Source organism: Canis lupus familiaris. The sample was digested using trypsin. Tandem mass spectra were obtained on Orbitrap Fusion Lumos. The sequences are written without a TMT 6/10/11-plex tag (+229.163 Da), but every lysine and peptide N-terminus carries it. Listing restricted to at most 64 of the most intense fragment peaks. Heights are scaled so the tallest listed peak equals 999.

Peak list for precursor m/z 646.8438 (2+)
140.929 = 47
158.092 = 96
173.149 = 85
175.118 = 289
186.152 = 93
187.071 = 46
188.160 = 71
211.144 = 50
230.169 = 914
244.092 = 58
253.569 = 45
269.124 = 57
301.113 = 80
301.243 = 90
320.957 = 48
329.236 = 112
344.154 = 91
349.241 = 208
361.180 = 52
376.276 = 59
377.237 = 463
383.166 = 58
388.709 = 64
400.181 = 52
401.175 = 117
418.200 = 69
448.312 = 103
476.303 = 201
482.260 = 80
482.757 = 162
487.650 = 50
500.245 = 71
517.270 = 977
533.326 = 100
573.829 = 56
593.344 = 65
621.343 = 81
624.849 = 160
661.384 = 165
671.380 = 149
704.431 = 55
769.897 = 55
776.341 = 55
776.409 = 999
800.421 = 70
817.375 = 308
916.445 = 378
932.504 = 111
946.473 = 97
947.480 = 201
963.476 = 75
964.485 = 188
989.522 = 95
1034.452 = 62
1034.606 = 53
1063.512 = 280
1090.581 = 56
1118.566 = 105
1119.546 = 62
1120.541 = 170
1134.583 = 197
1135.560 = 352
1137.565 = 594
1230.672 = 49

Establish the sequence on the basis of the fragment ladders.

A precursor at m/z 646.8438 with charge 2+ means a neutral mass of 1291.673 Da.

Series: y; read from: C-terminus; start: water plus a proton (19.018):
y1 175.118: +156.100 = R
y 361.180: +186.062 = a gap consistent with W, or A + D, or E + G
y 418.200: +57.020 = G
y 517.270: +99.070 = V
y 817.375: +300.105 = a gap consistent with H + Y, or N + W
y 916.445: +99.070 = V
How far from the last y ion to MH+? 376.24 = F with the terminal +229.16

In the b series, reading runs from the N-terminus and begins at a proton (1.007):
b1 377.237: +376.230 = F with the terminal +229.16
b2 476.303: +99.066 = V
b3 533.326: +57.023 = G
b4 661.384: +128.058 = Q
b5 776.409: +115.025 = D
b 932.504: +156.095 = a gap consistent with R, or G + V
b 989.522: +57.018 = G
b 1118.566: +129.044 = E
The last b ion falls 156.10 short of MH+ minus water, which corresponds to R

The match is FVGQDVGGER (calculated mass 1291.672 Da).

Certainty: 99%
Marked peaks: y(1)-NH3 158.092; y(1) 175.118; internal GE 187.071; intact tag 230.169; internal QD 244.092; internal GQD 301.113; y(3)-NH3 344.154; a(1) 349.241; y(3) 361.180; b(1) 377.237; y(8)-H2O++ 400.181; y(4)-NH3 401.175; y(4) 418.200; a(2) 448.312; b(2) 476.303; y(5)-NH3 500.245; y(5) 517.270; b(3) 533.326; b(4) 661.384; b(5) 776.409; y(8) 817.375; y(9) 916.445; b(7) 932.504; b(8) 989.522; b(9) 1118.566